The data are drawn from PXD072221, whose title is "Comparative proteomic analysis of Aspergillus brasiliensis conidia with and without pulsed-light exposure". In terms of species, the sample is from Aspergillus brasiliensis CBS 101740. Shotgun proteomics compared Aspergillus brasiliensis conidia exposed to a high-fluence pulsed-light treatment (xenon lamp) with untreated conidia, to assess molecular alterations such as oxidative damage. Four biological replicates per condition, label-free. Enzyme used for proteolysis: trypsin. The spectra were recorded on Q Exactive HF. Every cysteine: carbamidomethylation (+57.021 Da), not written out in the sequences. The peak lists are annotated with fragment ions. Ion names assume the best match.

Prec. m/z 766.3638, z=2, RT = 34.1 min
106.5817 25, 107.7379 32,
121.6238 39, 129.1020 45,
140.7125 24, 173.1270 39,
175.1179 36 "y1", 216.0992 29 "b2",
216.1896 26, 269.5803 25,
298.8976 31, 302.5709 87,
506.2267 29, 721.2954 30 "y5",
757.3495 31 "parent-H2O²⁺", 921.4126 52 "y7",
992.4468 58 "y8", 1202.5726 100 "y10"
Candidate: QSNPIATVECQER (confidence 0.99)
Theoretical neutral mass: 1530.7097 Da; Intensity explained: 46%; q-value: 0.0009; Protein: WD40 repeat protein poxJ (ASPBRDRAFT_121699, A0A1L9UQT5); Precursor neutral mass: 1530.713 Da; Stretches of unproven order: Q1-S2, P4-I5, T7-V8, E9-E12